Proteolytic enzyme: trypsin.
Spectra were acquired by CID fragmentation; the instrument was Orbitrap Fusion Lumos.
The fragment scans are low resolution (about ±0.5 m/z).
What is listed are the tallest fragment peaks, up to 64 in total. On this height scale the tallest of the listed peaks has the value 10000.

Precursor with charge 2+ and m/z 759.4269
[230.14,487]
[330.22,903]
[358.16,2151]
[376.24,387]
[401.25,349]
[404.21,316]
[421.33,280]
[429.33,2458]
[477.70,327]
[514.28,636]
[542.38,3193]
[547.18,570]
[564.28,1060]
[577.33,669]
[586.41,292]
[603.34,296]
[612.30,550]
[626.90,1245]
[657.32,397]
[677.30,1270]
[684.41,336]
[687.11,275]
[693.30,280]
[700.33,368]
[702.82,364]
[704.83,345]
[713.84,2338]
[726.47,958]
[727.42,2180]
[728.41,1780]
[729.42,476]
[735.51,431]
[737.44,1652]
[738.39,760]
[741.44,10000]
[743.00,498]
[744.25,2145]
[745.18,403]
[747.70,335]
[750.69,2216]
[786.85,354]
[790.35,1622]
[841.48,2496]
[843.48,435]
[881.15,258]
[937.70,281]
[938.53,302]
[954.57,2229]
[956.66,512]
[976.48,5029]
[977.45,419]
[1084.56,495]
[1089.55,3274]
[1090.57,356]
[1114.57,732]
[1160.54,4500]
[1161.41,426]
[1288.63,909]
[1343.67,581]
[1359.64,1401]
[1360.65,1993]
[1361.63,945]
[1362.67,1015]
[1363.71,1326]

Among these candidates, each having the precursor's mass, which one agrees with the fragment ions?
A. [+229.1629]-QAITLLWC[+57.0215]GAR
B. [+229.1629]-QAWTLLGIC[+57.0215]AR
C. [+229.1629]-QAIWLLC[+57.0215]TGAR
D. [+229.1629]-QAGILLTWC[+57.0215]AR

The answer is C.

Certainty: 99%
Assigned peaks: 404.21 -> y4+; 564.28 -> y5+; 677.30 -> y6+; 790.35 -> y7+; 976.48 -> y8+; 1089.55 -> y9+; 1160.54 -> y10+; 358.16 -> b1+; 429.33 -> b2+; 542.38 -> b3+; 728.41 -> b4+; 841.48 -> b5+; 954.57 -> b6+; 1114.57 -> b7+; 1343.67 -> b10+; 547.18 -> y5-NH3+; 330.22 -> a1+; 401.25 -> a2+; 514.28 -> a3+; 700.33 -> a4+; 750.69 -> prec-H2O++; 729.42 -> b4+ isotope; 977.45 -> y8+ isotope; 1090.57 -> y9+ isotope; 1161.41 -> y10+ isotope